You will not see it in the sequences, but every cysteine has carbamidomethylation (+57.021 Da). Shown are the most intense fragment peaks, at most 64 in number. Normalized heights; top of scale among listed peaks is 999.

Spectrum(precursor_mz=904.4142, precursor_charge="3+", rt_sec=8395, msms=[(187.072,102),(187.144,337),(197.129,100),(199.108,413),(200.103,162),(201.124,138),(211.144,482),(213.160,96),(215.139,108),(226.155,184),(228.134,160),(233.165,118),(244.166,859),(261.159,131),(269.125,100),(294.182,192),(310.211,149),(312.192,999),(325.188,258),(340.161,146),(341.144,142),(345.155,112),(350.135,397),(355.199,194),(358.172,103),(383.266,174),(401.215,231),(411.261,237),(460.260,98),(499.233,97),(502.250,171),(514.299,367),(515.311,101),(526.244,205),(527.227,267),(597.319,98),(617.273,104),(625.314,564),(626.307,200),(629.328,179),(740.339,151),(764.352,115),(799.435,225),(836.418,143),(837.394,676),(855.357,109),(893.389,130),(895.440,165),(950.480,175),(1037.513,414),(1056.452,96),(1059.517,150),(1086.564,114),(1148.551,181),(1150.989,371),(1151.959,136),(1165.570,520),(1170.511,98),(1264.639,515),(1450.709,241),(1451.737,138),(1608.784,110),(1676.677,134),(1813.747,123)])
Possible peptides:
1. TPLVPLNYHDDFENYEFDEEPK, 99%
Elemental formula: C124H171N27O42 | Explained intensity: 39% | Cleavages seen: 12 of 21 | Protein match: Putative galactocerebrosidase (C29E4.10, Q95QT2) | Location: 441-462 | Species: Caenorhabditis elegans | Precursor neutral mass: 2710.221 Da | Residues whose order the peaks leave open: T1-P2, P5-Y8, D10-E13, P21-K22
Assigned peaks:
b2: 199.108
y2-H2O: 226.155
y2: 244.166
b3-H2O: 294.182
int PLV: 310.211
b3: 312.192
int PLN: 325.188
y3-H2O: 355.199
a4: 383.266
b4: 411.261
y4: 502.250
y5: 617.273
int PLNYH: 625.314
int PLNYHD: 740.339
y6: 764.352
y7: 893.389
y8: 1056.452
y18++: 1150.989
y9: 1170.511
y13: 1676.677
y14: 1813.747

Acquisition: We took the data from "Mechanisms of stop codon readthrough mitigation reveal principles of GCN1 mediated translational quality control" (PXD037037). The study's record names Caenorhabditis elegans and Homo sapiens. Digestion was done with trypsin. Fragmentation: HCD; instrument: Q Exactive HF.